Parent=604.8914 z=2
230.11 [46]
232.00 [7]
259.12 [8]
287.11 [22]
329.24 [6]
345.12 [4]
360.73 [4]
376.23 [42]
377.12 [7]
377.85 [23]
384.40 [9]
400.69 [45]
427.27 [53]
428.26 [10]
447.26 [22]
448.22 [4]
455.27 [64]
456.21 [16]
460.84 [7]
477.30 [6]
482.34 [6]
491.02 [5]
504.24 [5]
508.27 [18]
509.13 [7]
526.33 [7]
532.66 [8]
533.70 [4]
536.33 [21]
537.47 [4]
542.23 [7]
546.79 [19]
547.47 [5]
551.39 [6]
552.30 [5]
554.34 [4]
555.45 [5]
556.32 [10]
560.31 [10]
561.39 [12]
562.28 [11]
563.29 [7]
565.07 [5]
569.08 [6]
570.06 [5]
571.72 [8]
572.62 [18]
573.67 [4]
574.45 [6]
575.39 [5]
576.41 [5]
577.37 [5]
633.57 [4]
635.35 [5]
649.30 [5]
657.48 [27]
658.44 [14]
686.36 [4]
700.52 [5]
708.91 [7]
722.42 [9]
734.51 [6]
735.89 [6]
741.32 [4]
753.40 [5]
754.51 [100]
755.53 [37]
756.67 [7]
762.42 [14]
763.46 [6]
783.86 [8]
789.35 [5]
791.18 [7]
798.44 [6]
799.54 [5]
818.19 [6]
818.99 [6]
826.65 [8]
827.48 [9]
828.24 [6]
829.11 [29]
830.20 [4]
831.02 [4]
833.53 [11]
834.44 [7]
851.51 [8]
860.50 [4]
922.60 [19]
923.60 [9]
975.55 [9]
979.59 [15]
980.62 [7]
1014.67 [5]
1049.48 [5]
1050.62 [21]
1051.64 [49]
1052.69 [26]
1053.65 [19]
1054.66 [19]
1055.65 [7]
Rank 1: (tmt)-GPAPPLAK(tmt)
Estimated probability: 99%
Close rivals: n/a
Formula: C51[13C]8H99N11[15N]2O13
Calculated mass: 1207.7694 Da
Protein match: Uncharacterized protein (PECAL_1P03450, A0A8J2S308)
Order taken from the database: P2-A3
Peak annotations: 259.12: a1; 287.11: b1; 376.23: y1; 377.12: y1 13C; 377.85: y5^2; 427.27: a3; 447.26: y2; 448.22: y2 13C; 455.27: b3; 456.21: b3 13C; 560.31: y3; 649.30: b5; 657.48: y4; 658.44: y4 13C; 734.51: a6; 754.51: y5; 755.53: y5 13C; 762.42: b6; 763.46: b6 13C; 833.53: b7; 834.44: b7 13C; 922.60: y7; 923.60: y7 13C

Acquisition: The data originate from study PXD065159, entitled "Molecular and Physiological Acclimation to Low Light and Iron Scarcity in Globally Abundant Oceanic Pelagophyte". The sample material stems from Pelagomonas calceolata. Sample conditions: strain: CCMP1756; material: cells; medium: Aquil synthetic seawater; mixed conditions: iron replete, deplete and resupply at high and low light, day and night, plus pooled reference; fraction: 4. Protease used: trypsin. Mass spectrometer: LTQ Orbitrap Velos. Fragmentation method: CID. Fragment masses are of low resolution, good to about 0.5 m/z.